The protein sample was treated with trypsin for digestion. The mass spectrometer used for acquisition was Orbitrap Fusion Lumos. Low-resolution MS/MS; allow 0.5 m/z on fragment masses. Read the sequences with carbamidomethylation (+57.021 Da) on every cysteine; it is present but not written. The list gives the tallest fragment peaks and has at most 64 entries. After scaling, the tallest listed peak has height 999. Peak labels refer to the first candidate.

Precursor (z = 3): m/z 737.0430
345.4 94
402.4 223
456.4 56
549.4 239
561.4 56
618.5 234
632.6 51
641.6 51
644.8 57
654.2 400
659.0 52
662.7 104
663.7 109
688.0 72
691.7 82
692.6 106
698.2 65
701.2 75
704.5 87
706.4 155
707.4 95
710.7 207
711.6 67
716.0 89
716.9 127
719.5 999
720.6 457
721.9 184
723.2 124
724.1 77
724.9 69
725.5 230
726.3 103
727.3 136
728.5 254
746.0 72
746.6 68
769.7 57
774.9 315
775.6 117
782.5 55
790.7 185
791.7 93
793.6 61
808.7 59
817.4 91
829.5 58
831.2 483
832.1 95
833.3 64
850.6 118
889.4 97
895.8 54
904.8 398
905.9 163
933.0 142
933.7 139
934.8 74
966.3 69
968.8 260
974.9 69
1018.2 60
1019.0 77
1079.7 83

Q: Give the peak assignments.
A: {"345.4": "y3 +AVR", "402.4": "y4 +G", "549.4": "y5 +F", "662.7": "y6 +L", "719.5": "y7 +G", "790.7": "y8 +A", "966.3": "y20++", "850.6": "b7", "1079.7": "b10 +GTA", "618.5": "b12++ +GV", "654.2": "b13++ +A", "710.7": "b14++ +L", "746.0": "b15++ +A", "774.9": "b16++ +G", "831.2": "b17++ +L", "904.8": "b18++ +F", "933.0": "b19++ +G", "968.8": "b20++ +A", "1018.2": "b21++ +V", "889.4": "b8-H2O", "720.6": "y7 isotope", "791.7": "y8 isotope"}

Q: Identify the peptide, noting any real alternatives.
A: MFNDDVQGTAGVALAGLFGAVR
Certainty: 99%
Alternatives: none in contention

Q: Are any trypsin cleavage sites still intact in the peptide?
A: The peptide contains none.

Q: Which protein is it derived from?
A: Malic enzyme (SELMODRAFT_176472, D8S353), residues 306 to 327 (other genes whose proteins hold it: 1).